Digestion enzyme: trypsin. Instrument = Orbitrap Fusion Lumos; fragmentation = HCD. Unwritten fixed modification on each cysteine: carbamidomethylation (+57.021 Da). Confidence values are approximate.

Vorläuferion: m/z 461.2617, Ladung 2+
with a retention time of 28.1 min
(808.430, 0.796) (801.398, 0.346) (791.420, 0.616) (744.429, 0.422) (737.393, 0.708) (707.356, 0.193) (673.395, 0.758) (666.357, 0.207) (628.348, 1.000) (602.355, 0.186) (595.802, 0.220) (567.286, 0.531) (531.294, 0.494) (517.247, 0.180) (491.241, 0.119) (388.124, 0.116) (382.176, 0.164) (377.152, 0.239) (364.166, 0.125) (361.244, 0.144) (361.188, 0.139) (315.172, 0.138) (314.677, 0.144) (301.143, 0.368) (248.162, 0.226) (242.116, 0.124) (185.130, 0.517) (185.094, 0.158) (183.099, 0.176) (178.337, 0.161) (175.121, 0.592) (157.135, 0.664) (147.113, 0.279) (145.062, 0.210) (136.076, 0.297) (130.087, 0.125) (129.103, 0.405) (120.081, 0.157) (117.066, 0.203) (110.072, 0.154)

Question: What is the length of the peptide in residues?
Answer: Its length is 9 residues.

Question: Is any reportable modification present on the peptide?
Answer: Yes, it has oxidation on M5.

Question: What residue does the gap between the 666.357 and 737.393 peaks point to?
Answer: The separation is 71.036, consistent with alanine (A) at residue mass 71.037.

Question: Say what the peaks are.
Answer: {"808.430": "y8", "673.395": "y7-CH4SO", "737.393": "y7", "157.135": "a2", "185.130": "b2", "744.429": "y8-CH4SO", "129.103": "y1-H2O", "147.113": "y1", "377.152": "int(AASM(ox))", "248.162": "y2", "666.357": "y6", "602.355": "y6-CH4SO", "361.244": "y3", "130.087": "y1-NH3"}

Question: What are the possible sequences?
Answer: IAASM(ox)ALTK [99%]

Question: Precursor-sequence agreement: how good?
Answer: Calculated m/z: 461.2573; error: +9.5 ppm.

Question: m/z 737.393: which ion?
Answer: At m/z 737.393: y7, corresponding to the last 7 residues (ASMALTK), charge 1+.

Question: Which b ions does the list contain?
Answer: b2.